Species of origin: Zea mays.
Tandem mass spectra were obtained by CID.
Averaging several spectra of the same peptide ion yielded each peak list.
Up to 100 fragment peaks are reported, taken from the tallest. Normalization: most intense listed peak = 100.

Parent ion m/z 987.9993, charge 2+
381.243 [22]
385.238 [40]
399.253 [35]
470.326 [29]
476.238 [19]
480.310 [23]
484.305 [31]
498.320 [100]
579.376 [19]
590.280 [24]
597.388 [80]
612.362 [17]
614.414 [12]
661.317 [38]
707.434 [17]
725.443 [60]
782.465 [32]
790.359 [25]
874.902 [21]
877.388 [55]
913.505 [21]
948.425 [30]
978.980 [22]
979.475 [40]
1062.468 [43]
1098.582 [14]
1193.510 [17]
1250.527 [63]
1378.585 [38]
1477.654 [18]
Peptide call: ILTAVVQGMNASEANSDVR 0.99
Calculated mass: 1973.9840 Da; Share of listed intensity explained: 94%
Matched peaks: b(4)-H2O at 381.243, internal LTAV at 385.238, b(4) at 399.253, a(5) at 470.326, y(4) at 476.238, b(5)-H2O at 480.310, b(5) at 498.320, b(6)-H2O at 579.376, y(5) at 590.280, b(6) at 597.388, y(6) at 661.317, b(7)-H2O at 707.434, b(7) at 725.443, b(8) at 782.465, y(7) at 790.359, y(17)++ at 874.902, y(8) at 877.388, b(9) at 913.505, y(9) at 948.425, precursor-H2O++ at 978.980, precursor-NH3++ at 979.475, y(10) at 1062.468, b(11) at 1098.582, y(11) at 1193.510, y(12) at 1250.527, y(13) at 1378.585, y(14) at 1477.654